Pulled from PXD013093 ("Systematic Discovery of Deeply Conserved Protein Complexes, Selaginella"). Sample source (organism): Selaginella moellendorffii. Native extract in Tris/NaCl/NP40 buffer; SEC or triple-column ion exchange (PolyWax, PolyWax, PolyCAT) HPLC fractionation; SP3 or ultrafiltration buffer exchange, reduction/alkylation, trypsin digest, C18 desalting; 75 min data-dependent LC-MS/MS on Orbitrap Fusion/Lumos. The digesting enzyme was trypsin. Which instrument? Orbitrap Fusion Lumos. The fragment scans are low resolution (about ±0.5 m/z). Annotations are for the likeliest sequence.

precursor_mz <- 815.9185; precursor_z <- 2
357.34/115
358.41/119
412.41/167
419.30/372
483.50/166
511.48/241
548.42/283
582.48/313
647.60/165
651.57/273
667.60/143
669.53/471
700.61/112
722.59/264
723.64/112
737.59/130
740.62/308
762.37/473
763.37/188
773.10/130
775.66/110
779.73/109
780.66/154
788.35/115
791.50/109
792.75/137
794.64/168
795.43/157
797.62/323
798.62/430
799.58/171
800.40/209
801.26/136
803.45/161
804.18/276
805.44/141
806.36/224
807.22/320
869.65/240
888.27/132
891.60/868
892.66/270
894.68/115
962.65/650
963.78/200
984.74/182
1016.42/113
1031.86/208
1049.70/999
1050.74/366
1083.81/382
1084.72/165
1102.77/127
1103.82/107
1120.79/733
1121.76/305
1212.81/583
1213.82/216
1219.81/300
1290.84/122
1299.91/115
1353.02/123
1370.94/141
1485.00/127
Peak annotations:
mz,ion
419.30,y4
548.42,y5
647.60,y6
762.37,y7
891.60,y8
962.65,y9
1049.70,y10
1120.79,y11
1219.81,y12
1290.84,y13
412.41,b5
511.48,b6
582.48,b7
669.53,b8
740.62,b9
869.65,b10
984.74,b11
1083.81,b12
1212.81,b13
1299.91,b14
1370.94,b15
1485.00,b16
651.57,b8-H2O
722.59,b9-H2O
483.50,a6
807.22,p-H2O^2
723.64,b9-H2O M+1
763.37,y7 M+1
892.66,y8 M+1
963.78,y9 M+1
1050.74,y10 M+1
1084.72,b12 M+1
1121.76,y11 M+1
1213.82,b13 M+1
What it could be:
#1 GIVAAVASAEDVESANK | 99%
Modified residues: none; Cleavages seen: 13 of 16; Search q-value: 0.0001; Observed mass: 1629.822 Da; Order not fixed by the main ion series: G1-A4